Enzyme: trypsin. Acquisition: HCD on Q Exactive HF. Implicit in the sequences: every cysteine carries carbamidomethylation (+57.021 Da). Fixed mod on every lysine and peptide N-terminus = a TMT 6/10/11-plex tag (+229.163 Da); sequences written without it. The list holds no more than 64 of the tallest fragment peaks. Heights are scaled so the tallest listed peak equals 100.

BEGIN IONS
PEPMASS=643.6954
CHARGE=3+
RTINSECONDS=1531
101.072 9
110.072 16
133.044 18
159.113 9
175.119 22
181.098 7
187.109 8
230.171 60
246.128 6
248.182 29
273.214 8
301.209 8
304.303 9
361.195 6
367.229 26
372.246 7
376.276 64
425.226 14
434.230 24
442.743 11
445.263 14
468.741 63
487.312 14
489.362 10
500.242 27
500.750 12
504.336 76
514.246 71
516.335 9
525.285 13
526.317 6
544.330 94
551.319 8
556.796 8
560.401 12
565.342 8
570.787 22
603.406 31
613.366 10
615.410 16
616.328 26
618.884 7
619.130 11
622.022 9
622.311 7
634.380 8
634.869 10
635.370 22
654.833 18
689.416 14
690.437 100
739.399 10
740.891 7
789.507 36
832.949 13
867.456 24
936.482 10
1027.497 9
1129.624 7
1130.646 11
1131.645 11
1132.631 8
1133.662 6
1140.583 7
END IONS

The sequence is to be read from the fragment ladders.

The 3+ precursor ion, m/z 643.6954, has neutral mass 1928.064 Da.

y series, reading in from the C-terminus, initial value water plus a proton (19.018):
y1 376.276: +357.258 = K(+229.16)
y2 504.336: +128.060 = Q
y3 603.406: +99.070 = V
y4 690.437: +87.031 = S
y5 789.507: +99.070 = V
Going from the last y ion to the whole peptide (MH+): 1139.56 = a gap that this step does not resolve

b series, reading in from the N-terminus, initial value a proton (1.007):
b1 367.229: +366.222 = H with the terminal +229.16
b3 551.319: +184.090 = maybe P + S; order not shown
b5 739.399: +188.080 = maybe G + M, or S + T; order not shown
b6 867.456: +128.057 = Q
b7 1027.497: +160.041 = C(+57.02)
b8 1140.583: +113.086 = L/I

Reading, N- to C-terminus: H<184.090><188.080>QCLVSVQK (unresolved stretches are given as masses). L = Leu or Ile.

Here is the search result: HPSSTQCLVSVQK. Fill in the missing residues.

PS accounts for the 184.090 gap (calc. 184.085).
ST accounts for the 188.080 gap (calc. 188.080).
Total: 1928.056 Da calculated, 1928.064 Da from the precursor.

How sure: 0.99
Fragment annotation:
101.072  immonium Q
110.072  immonium H
133.044  immonium C(cam)
159.113  internal-VS-CO
187.109  internal-VS
230.171  whole tag
361.195  b(5)-H2O++
367.229  b(1)
376.276  y(1)
425.226  b(6)-H2O++
434.230  b(6)++
487.312  y(2)-NH3
504.336  y(2)
514.246  b(7)++
551.319  b(3)
570.787  b(8)++
603.406  y(3)
654.833  b(10)-H2O++
690.437  y(4)
739.399  b(5)
789.507  y(5)
867.456  b(6)
1027.497  b(7)
1140.583  b(8)